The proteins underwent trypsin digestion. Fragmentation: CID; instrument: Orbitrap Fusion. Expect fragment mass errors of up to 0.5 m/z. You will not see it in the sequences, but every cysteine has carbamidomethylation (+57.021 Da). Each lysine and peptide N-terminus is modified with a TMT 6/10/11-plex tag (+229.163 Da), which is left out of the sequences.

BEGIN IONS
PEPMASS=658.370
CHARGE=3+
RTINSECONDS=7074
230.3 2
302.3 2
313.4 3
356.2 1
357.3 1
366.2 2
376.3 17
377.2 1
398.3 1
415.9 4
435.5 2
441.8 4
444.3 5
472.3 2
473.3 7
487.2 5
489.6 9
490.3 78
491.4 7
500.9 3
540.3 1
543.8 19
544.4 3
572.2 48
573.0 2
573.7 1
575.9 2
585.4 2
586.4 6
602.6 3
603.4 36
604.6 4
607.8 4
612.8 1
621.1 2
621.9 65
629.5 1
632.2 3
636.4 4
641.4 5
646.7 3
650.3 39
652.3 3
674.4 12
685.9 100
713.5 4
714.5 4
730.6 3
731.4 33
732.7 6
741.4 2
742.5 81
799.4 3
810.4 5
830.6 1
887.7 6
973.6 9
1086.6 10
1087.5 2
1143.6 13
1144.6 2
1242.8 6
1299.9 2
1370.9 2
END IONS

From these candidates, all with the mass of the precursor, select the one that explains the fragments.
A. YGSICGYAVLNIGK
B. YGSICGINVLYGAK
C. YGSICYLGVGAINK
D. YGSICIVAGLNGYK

Pick C, YGSICYLGVGAINK. Matched b and y fragment ions: 4 for A, 3 for B, 20 for C and 3 for D.

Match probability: 99%
Annotated peaks:
m/z 376.3: y1
m/z 377.2: y1 iso1
m/z 415.9: y6(2+)
m/z 444.3: y7(2+)
m/z 472.3: y2-H2O
m/z 473.3: y2-NH3
m/z 490.3: y2
m/z 491.4: y2 iso1
m/z 500.9: y8(2+)
m/z 543.8: b7(2+)
m/z 572.2: b8(2+)
m/z 585.4: y3-H2O
m/z 586.4: y3-NH3
m/z 603.4: y3
m/z 604.6: y3 iso1
m/z 621.9: b9(2+)
m/z 641.4: b10-H2O(2+)
m/z 650.3: b4 or b10(2+)
m/z 674.4: y4
m/z 685.9: b11(2+)
m/z 713.5: y5-H2O
m/z 714.5: y5-NH3
m/z 731.4: y5
m/z 742.5: b12(2+)
m/z 799.4: b13(2+)
m/z 810.4: b5
m/z 887.7: y7
m/z 973.6: b6
m/z 1086.6: b7
m/z 1087.5: b7 iso1
m/z 1143.6: b8
m/z 1144.6: b8 iso1
m/z 1242.8: b9
m/z 1370.9: b11